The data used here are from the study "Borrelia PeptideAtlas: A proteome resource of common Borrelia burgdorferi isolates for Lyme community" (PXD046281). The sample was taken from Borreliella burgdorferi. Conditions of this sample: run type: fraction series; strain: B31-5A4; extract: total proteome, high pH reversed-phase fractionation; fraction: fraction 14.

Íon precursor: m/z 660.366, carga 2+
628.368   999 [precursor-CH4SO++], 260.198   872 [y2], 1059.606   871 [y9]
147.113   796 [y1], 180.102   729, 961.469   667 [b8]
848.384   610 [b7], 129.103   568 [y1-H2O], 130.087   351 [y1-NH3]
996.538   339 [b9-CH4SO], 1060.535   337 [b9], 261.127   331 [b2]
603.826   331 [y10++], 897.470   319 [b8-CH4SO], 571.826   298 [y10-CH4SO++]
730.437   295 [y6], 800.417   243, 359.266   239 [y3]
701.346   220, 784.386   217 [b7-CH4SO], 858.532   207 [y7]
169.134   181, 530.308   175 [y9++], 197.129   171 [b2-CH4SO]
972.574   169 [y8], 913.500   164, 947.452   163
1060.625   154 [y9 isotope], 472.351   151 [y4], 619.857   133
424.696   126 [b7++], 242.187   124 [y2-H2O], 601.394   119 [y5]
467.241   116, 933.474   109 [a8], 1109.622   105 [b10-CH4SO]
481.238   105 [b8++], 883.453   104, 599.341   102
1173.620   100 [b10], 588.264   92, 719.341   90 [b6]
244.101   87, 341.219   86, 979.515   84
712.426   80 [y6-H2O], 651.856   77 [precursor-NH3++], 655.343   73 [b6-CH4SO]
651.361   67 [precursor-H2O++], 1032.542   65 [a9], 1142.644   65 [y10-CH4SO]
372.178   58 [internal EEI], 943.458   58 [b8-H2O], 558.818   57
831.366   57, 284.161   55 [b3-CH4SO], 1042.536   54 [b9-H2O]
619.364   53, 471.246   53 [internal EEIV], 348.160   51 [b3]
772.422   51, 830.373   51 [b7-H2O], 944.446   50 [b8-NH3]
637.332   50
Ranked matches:
#1 LM(+15.99)SNKEEIVLK, probability 0.99
Mods: oxidation on M2
Monoisotopic mass: 1318.7166 Da
Intensity explained: 80%
Backbone bonds with an ion: 10 of 10
Order not fixed by the main ion series: none